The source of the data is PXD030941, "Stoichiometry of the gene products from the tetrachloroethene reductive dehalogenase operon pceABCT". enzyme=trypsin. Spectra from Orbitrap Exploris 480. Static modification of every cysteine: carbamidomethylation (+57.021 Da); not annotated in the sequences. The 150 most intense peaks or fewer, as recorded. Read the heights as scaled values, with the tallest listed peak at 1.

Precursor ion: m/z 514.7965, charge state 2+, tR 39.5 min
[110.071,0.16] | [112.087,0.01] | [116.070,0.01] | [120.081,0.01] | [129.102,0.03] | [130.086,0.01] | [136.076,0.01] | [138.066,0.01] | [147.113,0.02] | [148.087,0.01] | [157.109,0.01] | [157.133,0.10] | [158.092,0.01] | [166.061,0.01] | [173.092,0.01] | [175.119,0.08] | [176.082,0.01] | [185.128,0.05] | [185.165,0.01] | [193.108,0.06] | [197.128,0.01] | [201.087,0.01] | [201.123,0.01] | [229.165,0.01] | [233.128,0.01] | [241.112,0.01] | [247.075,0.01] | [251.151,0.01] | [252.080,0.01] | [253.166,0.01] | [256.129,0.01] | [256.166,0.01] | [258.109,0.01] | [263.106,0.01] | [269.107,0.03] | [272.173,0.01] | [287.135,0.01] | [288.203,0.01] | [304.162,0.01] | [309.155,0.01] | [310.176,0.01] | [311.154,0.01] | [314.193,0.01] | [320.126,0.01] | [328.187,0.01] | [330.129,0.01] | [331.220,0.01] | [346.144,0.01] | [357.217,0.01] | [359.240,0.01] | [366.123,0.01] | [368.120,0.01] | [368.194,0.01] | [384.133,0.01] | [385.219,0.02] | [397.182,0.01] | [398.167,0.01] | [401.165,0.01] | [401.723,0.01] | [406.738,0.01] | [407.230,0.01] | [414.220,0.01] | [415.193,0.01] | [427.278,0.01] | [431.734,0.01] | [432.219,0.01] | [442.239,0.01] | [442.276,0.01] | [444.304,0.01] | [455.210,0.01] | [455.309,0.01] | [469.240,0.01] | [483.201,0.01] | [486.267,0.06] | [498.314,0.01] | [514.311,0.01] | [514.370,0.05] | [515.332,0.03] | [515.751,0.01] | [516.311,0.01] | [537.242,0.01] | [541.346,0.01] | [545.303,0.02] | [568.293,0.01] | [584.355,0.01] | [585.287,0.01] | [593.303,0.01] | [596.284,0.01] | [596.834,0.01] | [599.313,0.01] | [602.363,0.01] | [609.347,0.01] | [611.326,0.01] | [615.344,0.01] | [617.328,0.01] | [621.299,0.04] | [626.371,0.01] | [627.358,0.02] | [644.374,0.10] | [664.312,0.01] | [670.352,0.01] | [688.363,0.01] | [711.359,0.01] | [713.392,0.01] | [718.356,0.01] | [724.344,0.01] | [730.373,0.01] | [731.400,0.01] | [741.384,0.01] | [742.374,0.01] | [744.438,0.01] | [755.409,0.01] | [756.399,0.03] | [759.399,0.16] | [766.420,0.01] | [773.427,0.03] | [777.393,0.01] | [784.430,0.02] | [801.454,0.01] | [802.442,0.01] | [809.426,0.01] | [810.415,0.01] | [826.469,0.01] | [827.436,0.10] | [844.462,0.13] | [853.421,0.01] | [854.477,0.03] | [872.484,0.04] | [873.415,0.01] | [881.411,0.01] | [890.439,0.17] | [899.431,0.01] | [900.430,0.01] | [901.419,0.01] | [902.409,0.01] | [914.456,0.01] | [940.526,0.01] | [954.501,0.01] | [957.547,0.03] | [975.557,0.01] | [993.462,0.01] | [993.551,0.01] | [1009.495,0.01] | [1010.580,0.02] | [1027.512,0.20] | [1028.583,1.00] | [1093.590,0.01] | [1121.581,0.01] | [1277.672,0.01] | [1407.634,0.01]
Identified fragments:
175.119	y1
331.220	y2
444.304	y3
773.427	y6
844.462	y7
957.547	y8
185.128	b2
256.166	b3
585.287	b6
854.477	b8
157.109	y1-H2O
158.092	y1-NH3
314.193	y2-NH3
427.278	y3-NH3
498.314	y4-NH3
626.371	y5-H2O
627.358	y5-NH3
755.409	y6-H2O
756.399	y6-NH3
827.436	y7-NH3
414.220	y7-NH3 2+
940.526	y8-NH3
157.133	a2
1028.583	prec
330.129	internal AEE
401.165	internal AEEA
112.087	imm R-NH3
Match: AIAEEAIRR
Posterior probability: 0.99
Close rivals: nothing close
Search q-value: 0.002
Neutral mass: 1027.578 Da
Order not fixed by the main ion series: E4-A6